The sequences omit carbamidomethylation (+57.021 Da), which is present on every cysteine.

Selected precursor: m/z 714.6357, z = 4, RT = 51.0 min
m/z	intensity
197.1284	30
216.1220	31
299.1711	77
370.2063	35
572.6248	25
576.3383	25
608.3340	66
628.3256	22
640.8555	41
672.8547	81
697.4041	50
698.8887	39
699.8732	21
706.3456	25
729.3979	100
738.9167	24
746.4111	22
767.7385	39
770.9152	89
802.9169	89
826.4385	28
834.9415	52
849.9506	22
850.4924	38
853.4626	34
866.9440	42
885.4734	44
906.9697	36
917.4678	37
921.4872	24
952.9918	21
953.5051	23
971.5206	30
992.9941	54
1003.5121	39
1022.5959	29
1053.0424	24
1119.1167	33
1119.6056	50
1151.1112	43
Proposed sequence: ANIAGKPVVTATQM[+15.9949]LESM[+15.9949]IKNPRPTR
Estimated confidence: good
Mods: oxidation on M14 and oxidation on M18 | Formula: C121H211N37O38S2 | Theoretical neutral mass: 2854.5157 Da | Precursor error: -0.7 ppm | Matched intensity: 65% | Taxon: Ectocarpus siliculosus | Measured neutral mass: 2854.514 Da | Order taken from the database: A1-I3, G5-K6, P7-V8, S17-R26
What each peak is:
mz,ion
608.3340,y10++
672.8547,y11++
729.3979,y12++
802.9169,y13++
866.9440,y14++
917.4678,y15++
952.9918,y16++
1003.5121,y17++
1053.0424,y18++
1151.1112,y20++
767.7385,y20+++
299.1711,b3
370.2063,b4
1022.5959,b11
699.8732,b14++
850.4924,y7-H2O
576.3383,y10-CH4SO++
640.8555,y11-CH4SO++
770.9152,y13-CH4SO++
834.9415,y14-CH4SO++
885.4734,y15-CH4SO++
197.1284,int PV

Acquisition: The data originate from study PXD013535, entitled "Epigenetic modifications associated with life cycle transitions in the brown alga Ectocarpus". Species: Ectocarpus siliculosus. Sample conditions: strain: Ec32; material: histones from isolated nuclei; extract: acid-extracted histones, SDS-PAGE gel band, protease digest. Digestion of the proteins employed trypsin. MS instrument: Q Exactive HF-X | fragmentation: HCD.